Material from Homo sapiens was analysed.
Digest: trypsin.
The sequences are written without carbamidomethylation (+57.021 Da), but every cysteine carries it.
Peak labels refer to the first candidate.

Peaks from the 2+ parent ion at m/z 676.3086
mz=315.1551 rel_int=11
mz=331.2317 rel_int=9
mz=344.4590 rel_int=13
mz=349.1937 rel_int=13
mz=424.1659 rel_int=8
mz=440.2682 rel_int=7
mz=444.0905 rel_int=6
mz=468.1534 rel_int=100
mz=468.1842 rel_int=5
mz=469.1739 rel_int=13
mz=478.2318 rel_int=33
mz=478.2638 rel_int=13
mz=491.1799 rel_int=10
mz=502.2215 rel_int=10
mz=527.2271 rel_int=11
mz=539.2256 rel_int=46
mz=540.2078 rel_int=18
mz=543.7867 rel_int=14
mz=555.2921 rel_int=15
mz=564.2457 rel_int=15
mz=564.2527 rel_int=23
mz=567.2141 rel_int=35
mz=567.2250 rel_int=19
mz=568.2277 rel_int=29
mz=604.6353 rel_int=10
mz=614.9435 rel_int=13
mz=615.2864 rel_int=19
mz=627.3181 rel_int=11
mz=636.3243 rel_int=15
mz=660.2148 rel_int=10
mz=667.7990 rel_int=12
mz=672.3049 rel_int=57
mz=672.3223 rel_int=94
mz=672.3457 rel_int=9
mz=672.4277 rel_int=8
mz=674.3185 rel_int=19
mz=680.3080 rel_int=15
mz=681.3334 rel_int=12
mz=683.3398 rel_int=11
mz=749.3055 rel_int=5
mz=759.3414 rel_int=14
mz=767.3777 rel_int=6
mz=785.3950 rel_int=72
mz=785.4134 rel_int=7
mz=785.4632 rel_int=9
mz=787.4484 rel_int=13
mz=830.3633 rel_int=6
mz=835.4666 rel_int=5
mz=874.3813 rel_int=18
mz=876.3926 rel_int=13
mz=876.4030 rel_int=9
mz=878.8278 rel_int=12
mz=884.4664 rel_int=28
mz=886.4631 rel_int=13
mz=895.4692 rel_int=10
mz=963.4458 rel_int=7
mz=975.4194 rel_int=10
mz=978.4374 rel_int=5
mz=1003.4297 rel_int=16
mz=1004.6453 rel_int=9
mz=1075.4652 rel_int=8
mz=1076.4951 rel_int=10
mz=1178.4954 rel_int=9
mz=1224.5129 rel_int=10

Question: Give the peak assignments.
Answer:
m/z 349.1937: y3 +AMK
m/z 478.2318: y4 +E
m/z 615.2864: y5 +H
m/z 672.3049: y6 +G
m/z 785.3950: y7 +L
m/z 884.4664: y8 +V
m/z 564.2527: y9++ +Y(+79.97)
m/z 468.1534: b3 +(-17.03)-QLY(+79.97)
m/z 567.2250: b4 +V
m/z 680.3080: b5 +L
m/z 874.3813: b7 +GH
m/z 1003.4297: b8 +E
m/z 502.2215: b8++
m/z 767.3777: y7-H2O
m/z 539.2256: a4
m/z 627.3181: precursor-H3PO4++
m/z 667.7990: precursor-NH3++

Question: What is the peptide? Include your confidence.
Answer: (-17.03)-QLY(+79.97)VLGHEAMK
Chance of being right: 99%